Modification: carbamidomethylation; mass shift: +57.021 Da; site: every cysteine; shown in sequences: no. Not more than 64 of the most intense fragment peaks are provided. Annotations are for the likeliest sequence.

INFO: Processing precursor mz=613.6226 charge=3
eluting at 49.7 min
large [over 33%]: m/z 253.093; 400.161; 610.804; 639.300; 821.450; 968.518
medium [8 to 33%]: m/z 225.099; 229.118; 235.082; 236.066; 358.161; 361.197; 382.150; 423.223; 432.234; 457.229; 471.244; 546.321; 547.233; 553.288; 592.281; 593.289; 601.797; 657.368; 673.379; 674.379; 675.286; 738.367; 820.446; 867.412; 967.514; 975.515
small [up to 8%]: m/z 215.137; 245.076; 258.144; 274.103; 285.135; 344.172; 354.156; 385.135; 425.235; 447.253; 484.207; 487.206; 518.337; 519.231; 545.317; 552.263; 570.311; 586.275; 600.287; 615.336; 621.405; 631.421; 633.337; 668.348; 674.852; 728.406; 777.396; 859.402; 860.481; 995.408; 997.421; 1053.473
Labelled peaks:
423.22,y3 +FEK
552.26,y4 +E
639.30,y5 +S
738.37,y6 +V
867.41,y7 +E
1053.47,y9 +GE
229.12,b2 +ID
358.16,b3 +E
471.24,b4 +L
570.31,b5 +V
258.14,y2-18
Match: IDELVESGEEVSEFEK [near certain, 99%]
Modifications: none; Precursor mass error: -0.5 ppm; Explained intensity: 18%; Backbone bonds with an ion: 10 of 15; Observed mass: 1837.846 Da; Order taken from the database: I1-D2, E6-S7, G8-E9, F14-K16

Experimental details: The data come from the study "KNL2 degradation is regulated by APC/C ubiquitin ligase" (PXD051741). The sample is from Arabidopsis thaliana. Recorded for this sample: extract: IgG bead affinity purification, in-gel tryptic digest. Digested with trypsin. The peptides were measured on maXis.